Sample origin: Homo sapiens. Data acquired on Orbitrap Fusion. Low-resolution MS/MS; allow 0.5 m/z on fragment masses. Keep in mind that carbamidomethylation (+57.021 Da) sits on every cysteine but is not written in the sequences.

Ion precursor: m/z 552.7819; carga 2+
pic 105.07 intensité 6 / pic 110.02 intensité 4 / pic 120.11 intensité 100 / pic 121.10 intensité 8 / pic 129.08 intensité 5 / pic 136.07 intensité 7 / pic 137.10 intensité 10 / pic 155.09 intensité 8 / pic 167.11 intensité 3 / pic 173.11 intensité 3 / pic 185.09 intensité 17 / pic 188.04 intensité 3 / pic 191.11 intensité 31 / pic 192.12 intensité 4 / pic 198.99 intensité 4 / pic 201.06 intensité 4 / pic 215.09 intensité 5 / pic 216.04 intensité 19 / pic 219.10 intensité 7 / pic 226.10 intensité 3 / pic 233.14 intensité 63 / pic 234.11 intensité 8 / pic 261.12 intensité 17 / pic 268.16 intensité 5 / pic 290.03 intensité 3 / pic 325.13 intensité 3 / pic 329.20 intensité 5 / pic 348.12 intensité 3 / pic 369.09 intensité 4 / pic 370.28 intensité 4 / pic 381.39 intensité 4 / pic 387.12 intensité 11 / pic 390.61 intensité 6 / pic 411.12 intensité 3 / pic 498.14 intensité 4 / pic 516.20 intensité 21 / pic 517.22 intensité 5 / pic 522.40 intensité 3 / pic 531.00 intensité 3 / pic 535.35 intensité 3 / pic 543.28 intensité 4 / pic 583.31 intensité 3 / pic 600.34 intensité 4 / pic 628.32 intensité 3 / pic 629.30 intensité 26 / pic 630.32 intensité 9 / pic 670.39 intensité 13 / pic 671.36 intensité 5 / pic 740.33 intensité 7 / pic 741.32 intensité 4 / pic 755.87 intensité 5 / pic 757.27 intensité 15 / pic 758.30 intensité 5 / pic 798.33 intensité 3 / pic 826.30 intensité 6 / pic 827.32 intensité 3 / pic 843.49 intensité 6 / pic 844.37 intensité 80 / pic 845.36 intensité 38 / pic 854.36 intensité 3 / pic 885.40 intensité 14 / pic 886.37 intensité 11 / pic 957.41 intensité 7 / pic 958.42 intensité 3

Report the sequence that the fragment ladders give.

The precursor ion (m/z 552.7819, charge 2+) has a neutral mass of 1103.549 Da.

y series (read from the C-terminus; start 19.018, water plus a proton):
y ion 185.09: +166.07 = residues not identified by this step
y ion 387.12: +202.03 = a gap, perhaps A + M, or D + S, or T + T
y ion 516.20: +129.08 = E
y ion 629.30: +113.10 = L/I
y ion 757.27: +127.97 = K/Q
y ion 844.37: +87.10 = S
y ion 957.41: +113.04 = L/I
Whole peptide (MH+) minus the last y ion: 147.15 = F

b ladder (N-terminus first), start = proton (1.007):
b2 261.12: +260.11 = a gap, perhaps E + M, or F + L/I, or L/I + M(+15.99), or P + Y
b3 348.12: +87.00 = S

That gives FLS(K/Q)LE(202.03 Da)(166.07 Da); these steps do not settle the rest. L = Leu or Ile.

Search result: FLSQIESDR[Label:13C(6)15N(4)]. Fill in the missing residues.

202.03: SD, 202.059 by calculation
166.07: R[Label:13C(6)15N(4)], 166.109 by calculation
Whole peptide: calculated 1103.549 Da, measured 1103.549.

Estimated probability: 0.99
Fragment assignments:
y1-H2O	167.11
y1	185.09
a2	233.14
b2	261.12
b3	348.12
y3-H2O	369.09
y3	387.12
y4-H2O	498.14
y4	516.20
y4 13C	517.22
y5	629.30
y5 13C	630.32
y6-NH3	740.33
y6-NH3 13C	741.32
y6	757.27
y6 13C	758.30
y7-H2O	826.30
y7	844.37
y7 13C	845.36
y8	957.41
y8 13C	958.42